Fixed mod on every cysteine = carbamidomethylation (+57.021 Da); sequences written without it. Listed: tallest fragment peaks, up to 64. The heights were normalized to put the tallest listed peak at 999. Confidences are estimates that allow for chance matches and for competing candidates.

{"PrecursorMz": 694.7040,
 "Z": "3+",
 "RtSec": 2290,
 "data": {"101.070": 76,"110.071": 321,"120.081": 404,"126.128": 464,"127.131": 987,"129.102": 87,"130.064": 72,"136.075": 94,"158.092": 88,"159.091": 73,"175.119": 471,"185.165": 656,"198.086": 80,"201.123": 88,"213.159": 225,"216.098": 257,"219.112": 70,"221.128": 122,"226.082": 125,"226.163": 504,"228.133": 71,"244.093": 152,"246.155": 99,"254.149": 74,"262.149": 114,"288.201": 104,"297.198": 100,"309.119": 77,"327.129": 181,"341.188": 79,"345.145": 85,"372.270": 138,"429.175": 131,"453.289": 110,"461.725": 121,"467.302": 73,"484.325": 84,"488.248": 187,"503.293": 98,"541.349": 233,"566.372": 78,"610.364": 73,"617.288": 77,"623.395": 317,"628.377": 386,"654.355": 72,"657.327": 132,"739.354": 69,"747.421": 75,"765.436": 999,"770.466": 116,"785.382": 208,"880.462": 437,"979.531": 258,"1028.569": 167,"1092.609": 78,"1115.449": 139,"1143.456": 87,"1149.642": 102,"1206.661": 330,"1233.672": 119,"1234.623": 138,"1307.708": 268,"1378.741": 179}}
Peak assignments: 765.436 -> y7, 185.165 -> a2, 175.119 -> y1, 880.462 -> y8, 120.081 -> immonium F, 628.377 -> y6, 1206.661 -> y12, 110.071 -> immonium H, 1307.708 -> y13, 979.531 -> y9, 216.098 -> NT internal, 541.349 -> y5, 213.159 -> b2, 1378.741 -> y14, 244.093 -> EN internal, 226.082 -> EN-H2O internal, 288.201 -> y2, 1149.642 -> y11, 158.092 -> y1-NH3, 484.325 -> y4, 198.086 -> NT-H2O internal, 1092.609 -> y10, 747.421 -> y7-H2O, 254.149 -> GPV internal, 610.364 -> y6-H2O, 467.302 -> y4-NH3, 654.355 -> y13 2+, 228.133 -> GGL internal, 219.112 -> FA internal
Possible peptides:
#1 LVENTFATGGLVDHSGPVLR 0.99
Mods: none
Chemical formula: C92H148N26O29
Theoretical neutral mass: 2081.0906 Da
Error: -0.2 ppm
Share of listed intensity explained: 54%
Cleavages seen: 14 of 19
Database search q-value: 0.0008
Protein's organism: Actinosynnema pretiosum
Neutral mass: 2081.090 Da
Residues whose order the peaks leave open: L1-V2, E3-F6, P17-V18

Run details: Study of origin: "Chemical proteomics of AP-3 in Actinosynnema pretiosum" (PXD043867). Organism: Actinosynnema pretiosum. Recorded for this sample: strain: ATCC 31280; material: mycelium cell lysate; genotype: wild type; extract: photoaffinity probe pull-down, streptavidin enrichment; tmt mix: dead-YNE control probe (126) and QG-YNE AP-3 probe (127). Proteins were proteolysed with trypsin. Instrument: Orbitrap Fusion Lumos; fragmentation: HCD.